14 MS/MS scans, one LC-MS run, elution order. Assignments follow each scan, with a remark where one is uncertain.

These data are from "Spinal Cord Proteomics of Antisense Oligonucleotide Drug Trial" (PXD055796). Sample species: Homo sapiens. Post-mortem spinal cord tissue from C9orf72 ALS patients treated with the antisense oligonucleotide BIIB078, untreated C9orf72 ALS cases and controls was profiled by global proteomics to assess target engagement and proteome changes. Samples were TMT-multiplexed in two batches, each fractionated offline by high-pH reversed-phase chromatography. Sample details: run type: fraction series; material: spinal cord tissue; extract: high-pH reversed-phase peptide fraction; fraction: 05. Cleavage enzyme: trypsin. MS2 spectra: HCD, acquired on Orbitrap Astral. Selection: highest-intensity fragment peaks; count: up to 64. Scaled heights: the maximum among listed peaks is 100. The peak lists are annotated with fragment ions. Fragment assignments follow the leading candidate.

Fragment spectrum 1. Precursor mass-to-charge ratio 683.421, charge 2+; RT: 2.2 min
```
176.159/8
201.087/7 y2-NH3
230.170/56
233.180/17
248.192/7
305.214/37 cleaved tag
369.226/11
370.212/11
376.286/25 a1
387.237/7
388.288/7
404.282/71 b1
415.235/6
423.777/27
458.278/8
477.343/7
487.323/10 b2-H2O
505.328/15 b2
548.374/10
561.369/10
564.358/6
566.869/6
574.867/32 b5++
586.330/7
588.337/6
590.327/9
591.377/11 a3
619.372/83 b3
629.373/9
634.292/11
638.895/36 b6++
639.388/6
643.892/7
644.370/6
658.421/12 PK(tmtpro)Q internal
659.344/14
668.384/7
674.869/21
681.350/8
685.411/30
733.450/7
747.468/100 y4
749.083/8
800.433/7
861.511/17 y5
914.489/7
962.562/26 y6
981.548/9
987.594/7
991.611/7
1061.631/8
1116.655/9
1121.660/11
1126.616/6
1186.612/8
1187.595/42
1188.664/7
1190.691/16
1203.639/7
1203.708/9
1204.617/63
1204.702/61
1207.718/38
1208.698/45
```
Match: (tmtpro)-VTNPK(tmtpro)QA - high, 90%
Molecular formula: C48[13C]14H106N12[15N]4O17
Matched intensity: 40%

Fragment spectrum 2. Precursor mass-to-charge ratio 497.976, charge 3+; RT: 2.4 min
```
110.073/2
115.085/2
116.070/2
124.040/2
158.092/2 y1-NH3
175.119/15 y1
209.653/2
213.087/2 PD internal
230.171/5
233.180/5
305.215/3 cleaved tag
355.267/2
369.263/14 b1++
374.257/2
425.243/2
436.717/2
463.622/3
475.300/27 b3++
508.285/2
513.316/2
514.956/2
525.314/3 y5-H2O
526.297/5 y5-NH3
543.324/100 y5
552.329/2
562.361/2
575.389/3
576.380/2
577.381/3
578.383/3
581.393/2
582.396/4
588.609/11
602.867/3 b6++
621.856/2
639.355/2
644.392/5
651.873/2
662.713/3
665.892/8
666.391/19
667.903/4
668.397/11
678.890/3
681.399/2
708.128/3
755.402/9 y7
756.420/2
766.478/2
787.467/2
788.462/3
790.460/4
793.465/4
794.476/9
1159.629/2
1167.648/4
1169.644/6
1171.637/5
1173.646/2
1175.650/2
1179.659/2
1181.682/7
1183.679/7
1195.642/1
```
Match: (tmtpro)-K(tmtpro)PDPASLR - high, 85% / something unlisted - very low, 15%
Molecular formula: C54[13C]14H116N14[15N]4O18
Matched intensity: 49%

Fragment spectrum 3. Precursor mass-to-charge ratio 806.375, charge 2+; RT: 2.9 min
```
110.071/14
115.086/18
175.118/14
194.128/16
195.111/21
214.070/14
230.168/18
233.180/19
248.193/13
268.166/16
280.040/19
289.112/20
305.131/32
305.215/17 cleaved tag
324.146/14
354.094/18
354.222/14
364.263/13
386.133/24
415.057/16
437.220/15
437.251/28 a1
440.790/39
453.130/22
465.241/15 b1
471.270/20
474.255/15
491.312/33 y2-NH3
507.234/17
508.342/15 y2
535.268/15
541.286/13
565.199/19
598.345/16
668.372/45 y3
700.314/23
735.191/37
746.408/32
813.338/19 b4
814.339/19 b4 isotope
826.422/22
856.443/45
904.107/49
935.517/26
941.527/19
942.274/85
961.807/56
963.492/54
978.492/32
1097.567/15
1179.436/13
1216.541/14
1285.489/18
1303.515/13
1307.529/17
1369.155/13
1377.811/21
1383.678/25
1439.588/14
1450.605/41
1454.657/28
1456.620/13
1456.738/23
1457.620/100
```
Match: (tmtpro)-C(cam)C(cam)MGMC(cam)GK(tmtpro) - high, 90%
Molecular formula: C51[13C]14H112N14[15N]4O18S5
Matched intensity: 12%

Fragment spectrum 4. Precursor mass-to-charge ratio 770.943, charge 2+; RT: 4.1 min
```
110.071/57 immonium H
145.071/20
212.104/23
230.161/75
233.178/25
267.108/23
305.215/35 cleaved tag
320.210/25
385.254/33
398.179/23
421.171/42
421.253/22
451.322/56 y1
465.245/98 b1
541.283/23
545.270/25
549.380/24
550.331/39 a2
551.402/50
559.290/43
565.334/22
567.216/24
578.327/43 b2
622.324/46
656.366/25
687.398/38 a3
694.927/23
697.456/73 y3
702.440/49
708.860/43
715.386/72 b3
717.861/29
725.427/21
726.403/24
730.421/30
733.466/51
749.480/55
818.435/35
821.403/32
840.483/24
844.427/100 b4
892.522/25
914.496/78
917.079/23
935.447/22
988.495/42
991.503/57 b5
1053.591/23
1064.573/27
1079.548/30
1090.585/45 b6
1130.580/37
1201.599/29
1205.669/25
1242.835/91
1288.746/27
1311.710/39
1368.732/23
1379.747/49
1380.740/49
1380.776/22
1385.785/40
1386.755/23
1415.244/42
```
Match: (tmtpro)-C(cam)LHEFVK(tmtpro) - high, 95%
Molecular formula: C58[13C]14H115N13[15N]4O17S
Matched intensity: 29%

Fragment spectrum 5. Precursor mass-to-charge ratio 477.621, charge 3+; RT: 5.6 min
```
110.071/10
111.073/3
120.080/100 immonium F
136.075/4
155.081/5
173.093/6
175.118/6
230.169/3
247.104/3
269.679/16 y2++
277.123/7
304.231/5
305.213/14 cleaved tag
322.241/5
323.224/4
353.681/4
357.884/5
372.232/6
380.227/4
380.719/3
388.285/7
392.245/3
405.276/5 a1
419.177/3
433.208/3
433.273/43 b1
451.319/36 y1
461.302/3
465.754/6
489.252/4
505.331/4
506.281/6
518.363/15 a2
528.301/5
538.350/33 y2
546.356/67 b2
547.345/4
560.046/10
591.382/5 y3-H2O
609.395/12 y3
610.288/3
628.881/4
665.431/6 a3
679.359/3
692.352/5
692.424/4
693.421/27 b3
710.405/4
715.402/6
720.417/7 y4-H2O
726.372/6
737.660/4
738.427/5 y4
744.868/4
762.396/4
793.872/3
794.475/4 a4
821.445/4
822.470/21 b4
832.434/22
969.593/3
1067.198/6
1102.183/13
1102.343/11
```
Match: (tmtpro)-QLFEASK(tmtpro) - high, 90% / (tmtpro)-QIFEASK(tmtpro) - very low, 5%
Molecular formula: C53[13C]14H109N11[15N]4O18
Matched intensity: 62%

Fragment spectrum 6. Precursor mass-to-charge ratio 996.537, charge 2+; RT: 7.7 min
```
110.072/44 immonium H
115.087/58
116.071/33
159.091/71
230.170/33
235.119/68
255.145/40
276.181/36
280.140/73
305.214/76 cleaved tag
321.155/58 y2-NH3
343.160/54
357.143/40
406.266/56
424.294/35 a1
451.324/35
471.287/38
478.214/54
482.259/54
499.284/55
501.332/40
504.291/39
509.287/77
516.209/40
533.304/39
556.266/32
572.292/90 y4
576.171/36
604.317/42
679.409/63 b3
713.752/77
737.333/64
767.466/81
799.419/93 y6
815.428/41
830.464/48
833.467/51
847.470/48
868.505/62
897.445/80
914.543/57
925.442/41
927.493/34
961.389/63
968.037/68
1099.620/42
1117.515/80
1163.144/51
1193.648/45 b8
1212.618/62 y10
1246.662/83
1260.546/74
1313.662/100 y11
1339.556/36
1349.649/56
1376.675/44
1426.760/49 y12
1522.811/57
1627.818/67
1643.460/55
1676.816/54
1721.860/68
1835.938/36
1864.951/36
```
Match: (tmtpro)-FNLTGLNEQVPHYR - high, 90%
Molecular formula: C84[13C]7H139N23[15N]2O25
Matched intensity: 20%

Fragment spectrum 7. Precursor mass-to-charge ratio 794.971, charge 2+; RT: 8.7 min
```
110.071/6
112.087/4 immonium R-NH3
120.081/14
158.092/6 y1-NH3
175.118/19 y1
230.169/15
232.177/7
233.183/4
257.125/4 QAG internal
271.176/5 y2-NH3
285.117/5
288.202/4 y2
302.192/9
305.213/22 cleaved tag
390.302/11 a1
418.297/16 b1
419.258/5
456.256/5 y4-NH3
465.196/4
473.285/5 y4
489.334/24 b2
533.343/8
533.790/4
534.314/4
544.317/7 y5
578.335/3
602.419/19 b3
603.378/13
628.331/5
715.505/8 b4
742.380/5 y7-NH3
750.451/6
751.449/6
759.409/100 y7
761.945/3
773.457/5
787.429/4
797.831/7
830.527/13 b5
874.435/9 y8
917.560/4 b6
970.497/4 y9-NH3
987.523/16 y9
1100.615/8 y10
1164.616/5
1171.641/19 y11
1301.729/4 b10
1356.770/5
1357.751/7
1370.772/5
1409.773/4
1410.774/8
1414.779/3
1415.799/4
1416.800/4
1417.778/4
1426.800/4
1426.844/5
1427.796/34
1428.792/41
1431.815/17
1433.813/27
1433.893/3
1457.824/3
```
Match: (tmtpro)-LAILDSQAGQIR - very high, 99%
Molecular formula: C63[13C]7H122N18[15N]2O21
Matched intensity: 51%

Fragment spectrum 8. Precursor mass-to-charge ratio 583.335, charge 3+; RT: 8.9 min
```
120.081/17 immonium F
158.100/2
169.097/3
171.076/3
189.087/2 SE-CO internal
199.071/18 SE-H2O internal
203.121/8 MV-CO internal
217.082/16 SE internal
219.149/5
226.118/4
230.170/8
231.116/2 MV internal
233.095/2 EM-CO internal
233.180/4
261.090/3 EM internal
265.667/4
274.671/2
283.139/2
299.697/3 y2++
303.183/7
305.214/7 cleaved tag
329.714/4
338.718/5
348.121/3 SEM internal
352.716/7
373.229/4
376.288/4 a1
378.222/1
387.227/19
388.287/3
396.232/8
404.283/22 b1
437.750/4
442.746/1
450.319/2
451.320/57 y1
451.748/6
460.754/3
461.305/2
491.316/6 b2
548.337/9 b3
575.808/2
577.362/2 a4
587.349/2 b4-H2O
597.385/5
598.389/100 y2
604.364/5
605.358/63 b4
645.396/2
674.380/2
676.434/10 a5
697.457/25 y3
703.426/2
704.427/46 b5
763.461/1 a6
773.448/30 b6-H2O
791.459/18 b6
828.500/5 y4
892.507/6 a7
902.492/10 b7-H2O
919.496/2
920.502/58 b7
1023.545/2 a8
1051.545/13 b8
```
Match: (tmtpro)-VSGGVSEMVFK(tmtpro) - very high, 99%
Molecular formula: C66[13C]14H132N14[15N]4O22S
Matched intensity: 81%

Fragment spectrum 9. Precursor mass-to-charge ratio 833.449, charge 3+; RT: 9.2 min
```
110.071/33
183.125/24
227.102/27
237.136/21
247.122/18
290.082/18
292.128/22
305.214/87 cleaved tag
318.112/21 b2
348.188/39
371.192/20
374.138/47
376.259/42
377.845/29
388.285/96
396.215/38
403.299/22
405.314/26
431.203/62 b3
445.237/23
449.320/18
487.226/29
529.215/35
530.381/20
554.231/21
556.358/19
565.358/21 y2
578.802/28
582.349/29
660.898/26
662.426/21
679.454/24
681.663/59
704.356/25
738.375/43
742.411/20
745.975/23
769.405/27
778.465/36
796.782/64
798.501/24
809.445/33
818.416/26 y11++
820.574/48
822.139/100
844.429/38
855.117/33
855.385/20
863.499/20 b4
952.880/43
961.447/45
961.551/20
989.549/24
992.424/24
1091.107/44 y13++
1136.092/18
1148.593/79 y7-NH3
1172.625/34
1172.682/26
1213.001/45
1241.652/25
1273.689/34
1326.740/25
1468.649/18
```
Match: (ac)-M(ox)QLK(tmtpro)PMEINPEM(ox)LNK(tmtpro) - moderate, 75% / (ac)-M(ox)QLK(tmtpro)PM(ox)EINPEMLNK(tmtpro) - very low, 15%

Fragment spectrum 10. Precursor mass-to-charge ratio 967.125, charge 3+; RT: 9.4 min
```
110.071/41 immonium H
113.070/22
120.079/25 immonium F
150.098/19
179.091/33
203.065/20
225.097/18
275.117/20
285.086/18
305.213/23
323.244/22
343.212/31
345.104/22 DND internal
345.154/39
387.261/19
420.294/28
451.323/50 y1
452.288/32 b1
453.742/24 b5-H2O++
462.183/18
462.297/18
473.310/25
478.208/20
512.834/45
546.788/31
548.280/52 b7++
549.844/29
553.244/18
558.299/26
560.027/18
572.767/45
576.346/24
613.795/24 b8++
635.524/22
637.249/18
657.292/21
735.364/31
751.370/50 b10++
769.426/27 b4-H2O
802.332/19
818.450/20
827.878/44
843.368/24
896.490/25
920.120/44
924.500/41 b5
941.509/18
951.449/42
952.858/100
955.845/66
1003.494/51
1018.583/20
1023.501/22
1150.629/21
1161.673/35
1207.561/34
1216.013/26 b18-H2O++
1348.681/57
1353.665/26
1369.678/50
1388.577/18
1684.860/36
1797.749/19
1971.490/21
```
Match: (tmtpro)-FFTSHNGMQFSTWDNDNDK(tmtpro) - high, 90%
Molecular formula: C116[13C]14H185N29[15N]4O40S
Matched intensity: 21%

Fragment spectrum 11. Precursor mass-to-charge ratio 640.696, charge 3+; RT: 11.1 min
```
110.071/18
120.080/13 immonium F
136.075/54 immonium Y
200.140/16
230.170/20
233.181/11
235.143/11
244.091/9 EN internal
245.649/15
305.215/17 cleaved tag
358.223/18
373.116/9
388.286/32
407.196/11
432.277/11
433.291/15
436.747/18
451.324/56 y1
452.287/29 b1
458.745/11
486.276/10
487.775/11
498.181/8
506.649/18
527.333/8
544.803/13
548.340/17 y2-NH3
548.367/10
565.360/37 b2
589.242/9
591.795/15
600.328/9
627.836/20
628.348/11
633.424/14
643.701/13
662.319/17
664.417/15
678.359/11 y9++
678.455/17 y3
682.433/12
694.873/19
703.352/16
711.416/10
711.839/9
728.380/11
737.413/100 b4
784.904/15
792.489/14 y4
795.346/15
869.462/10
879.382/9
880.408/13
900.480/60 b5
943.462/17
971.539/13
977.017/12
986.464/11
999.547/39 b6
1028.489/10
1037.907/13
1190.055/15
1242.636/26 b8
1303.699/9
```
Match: (tmtpro)-FLGDYVENLNK(tmtpro) - very high, 99%
Molecular formula: C76[13C]14H140N16[15N]4O25
Matched intensity: 43%

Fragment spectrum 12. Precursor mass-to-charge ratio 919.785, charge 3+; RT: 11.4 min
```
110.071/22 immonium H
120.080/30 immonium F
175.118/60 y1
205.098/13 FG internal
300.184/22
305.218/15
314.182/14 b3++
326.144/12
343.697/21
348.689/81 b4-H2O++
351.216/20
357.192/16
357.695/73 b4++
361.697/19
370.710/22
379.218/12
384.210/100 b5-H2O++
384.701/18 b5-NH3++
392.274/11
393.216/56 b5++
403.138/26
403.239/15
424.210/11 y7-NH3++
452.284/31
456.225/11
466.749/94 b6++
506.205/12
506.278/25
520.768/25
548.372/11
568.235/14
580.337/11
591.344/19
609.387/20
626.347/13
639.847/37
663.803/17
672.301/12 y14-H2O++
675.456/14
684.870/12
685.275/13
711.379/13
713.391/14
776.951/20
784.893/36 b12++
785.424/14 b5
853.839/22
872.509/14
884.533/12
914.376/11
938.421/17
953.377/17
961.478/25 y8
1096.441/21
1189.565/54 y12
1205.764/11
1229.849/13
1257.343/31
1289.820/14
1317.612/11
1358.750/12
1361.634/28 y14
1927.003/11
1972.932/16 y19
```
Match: (tmtpro)-ANHSAFLFGFGDGGGGPTQTMLDR - high, 90%
Molecular formula: C115[13C]7H182N32[15N]2O37S
Matched intensity: 50%

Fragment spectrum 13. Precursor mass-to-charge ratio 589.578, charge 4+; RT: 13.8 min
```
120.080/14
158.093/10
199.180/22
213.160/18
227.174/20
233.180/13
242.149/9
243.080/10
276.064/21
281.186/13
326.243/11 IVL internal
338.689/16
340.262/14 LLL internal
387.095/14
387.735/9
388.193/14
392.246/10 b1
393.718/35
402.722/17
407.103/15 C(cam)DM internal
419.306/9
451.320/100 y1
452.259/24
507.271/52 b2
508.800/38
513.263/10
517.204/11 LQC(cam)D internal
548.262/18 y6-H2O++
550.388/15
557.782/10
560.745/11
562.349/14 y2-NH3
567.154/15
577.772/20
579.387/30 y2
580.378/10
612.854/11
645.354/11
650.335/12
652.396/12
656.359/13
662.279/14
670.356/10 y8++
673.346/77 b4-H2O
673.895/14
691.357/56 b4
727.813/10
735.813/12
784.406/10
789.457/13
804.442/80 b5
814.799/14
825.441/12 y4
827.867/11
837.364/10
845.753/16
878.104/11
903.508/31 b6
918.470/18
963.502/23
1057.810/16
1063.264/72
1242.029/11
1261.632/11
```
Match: (tmtpro)-SDPSIVLLLQC(cam)DMQK(tmtpro) - very high, 99%
Molecular formula: C90[13C]14H177N21[15N]4O31S2
Matched intensity: 42%

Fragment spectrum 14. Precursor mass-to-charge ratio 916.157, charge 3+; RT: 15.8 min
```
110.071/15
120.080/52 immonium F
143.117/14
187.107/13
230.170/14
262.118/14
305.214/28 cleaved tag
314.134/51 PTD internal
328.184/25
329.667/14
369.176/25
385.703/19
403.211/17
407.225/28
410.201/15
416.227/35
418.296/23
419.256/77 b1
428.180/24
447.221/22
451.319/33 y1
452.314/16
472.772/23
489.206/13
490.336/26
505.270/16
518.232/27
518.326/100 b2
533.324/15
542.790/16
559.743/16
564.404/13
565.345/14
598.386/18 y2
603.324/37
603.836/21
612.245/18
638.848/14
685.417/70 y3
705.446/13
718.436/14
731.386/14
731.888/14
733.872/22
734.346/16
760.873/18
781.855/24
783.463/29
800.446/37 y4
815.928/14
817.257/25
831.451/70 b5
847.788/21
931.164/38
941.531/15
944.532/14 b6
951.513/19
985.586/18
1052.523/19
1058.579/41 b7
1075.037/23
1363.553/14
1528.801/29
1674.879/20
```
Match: (tmtpro)-NVPTDINFANAVSDALDSFK(tmtpro) - high, 90%
Molecular formula: C110[13C]14H194N26[15N]4O39
Matched intensity: 37%